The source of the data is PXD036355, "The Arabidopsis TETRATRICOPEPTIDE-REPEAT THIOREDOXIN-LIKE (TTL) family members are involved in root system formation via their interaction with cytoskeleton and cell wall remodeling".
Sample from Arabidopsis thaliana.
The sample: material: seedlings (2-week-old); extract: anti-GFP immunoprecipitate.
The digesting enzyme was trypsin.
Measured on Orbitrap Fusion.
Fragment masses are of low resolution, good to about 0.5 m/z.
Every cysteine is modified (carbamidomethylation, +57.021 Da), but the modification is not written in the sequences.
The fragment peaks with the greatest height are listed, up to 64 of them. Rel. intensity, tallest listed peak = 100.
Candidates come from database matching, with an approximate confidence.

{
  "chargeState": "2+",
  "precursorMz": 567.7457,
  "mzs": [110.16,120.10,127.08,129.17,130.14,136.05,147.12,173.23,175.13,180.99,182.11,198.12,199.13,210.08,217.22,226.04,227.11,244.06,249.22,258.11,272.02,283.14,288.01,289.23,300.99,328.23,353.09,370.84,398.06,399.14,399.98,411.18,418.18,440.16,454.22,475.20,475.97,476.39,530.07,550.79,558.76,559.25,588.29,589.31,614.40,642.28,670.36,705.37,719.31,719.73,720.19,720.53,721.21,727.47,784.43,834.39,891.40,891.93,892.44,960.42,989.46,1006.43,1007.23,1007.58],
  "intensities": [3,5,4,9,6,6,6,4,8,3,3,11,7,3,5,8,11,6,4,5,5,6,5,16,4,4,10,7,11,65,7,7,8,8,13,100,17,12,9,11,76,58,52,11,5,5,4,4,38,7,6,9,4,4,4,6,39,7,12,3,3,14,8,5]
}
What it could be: {"QDGDMLGENR": "confident, 99%"}
Modifications: none; Theoretical neutral mass: 1133.4771 Da; Mass error: -0.3 ppm; Bonds covered: 9 of 9; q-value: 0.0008; Stretches of unproven order: none
Peak identities: 175.13 (y1) | 226.04 (b2-H2O) | 227.11 (b2-NH3) | 244.06 (b2) | 283.14 (b3-H2O) | 289.23 (y2) | 300.99 (b3) | 398.06 (b4-H2O) | 399.14 (b4-NH3) | 399.98 (b4-NH3+i) | 418.18 (y3) | 475.20 (y4) | 530.07 (b5-NH3) | 558.76 (precursor-H2O(2+)) | 588.29 (y5) | 589.31 (y5+i) | 642.28 (b6-H2O) | 719.31 (y6) | 834.39 (y7) | 891.40 (y8) | 960.42 (b9) | 989.46 (y9-NH3) | 1006.43 (y9)